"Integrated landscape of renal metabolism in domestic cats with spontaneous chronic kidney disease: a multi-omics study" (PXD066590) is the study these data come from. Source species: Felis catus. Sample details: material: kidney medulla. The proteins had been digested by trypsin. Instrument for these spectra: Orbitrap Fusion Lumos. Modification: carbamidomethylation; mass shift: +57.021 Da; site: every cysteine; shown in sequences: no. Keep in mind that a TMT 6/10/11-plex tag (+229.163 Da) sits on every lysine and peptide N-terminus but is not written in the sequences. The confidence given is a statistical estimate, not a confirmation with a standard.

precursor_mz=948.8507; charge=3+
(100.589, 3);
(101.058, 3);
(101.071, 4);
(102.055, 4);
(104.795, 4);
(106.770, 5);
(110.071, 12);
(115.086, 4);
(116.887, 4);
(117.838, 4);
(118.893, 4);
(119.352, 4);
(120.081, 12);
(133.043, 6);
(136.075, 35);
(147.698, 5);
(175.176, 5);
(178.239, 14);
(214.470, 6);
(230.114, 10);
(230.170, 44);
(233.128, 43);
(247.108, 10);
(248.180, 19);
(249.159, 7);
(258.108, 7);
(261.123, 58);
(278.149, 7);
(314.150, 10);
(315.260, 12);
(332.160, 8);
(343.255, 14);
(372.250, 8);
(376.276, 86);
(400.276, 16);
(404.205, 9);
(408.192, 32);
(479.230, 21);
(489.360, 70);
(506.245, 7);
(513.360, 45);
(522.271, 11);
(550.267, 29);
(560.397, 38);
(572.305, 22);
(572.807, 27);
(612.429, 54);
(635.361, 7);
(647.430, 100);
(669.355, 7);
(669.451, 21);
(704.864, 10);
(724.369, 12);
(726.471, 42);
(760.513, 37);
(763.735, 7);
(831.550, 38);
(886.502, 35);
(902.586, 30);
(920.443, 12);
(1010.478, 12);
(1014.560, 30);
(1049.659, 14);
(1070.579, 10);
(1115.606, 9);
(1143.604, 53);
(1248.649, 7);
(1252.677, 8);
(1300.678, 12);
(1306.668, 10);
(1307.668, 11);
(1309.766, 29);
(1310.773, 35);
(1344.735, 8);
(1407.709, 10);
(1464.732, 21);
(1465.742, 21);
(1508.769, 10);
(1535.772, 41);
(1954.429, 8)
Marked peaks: 101.071: immonium Q, 102.055: immonium E, 120.081: immonium F, 133.043: immonium C(cam), 136.075: immonium Y, 230.114: int(TGA), 230.170: whole tag, 233.128: int(PY-28), 258.108: int(QE), 261.123: int(PY), 315.260: a1, 332.160: int(APY), 343.255: b1, 372.250: y5-17^2, 376.276: y1, 400.276: b2, 408.192: int(PYF), 479.230: int(APYF), 489.360: y2, 513.360: b3, 550.267: int(PYFAA), 560.397: y3, 612.429: b4, 647.430: y4, 669.451: b5, 726.471: b6, 760.513: y5, 831.550: y6, 886.502: b7, 902.586: y7, 1014.560: b8, 1049.659: y8, 1115.606: a9, 1143.604: b9, 1306.668: b10, 1307.668: b10 M+1, 1309.766: y10, 1310.773: y10 M+1, 1407.709: b11, 1464.732: b12, 1465.742: b12 M+1, 1535.772: b13
Best candidate: IGIVGGCQEYTGAPYFAAISALK, probability 0.99
PTMs: only the fixed ones
Chemical formula: C125[13C]8H208N28[15N]2O36S
Calculated monoisotopic mass: 2843.5297 Da
Error: +0.2 ppm
Matched intensity: 79%
Cleavages seen: 21 of 22
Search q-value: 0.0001
Source protein: ATP-dependent (S)-NAD(P)H-hydrate dehydratase (CARKD, A0ABI7WH67)
Species: Felis catus
Measured neutral mass: 2843.530 Da
Order not fixed by the main ion series: P14-Y15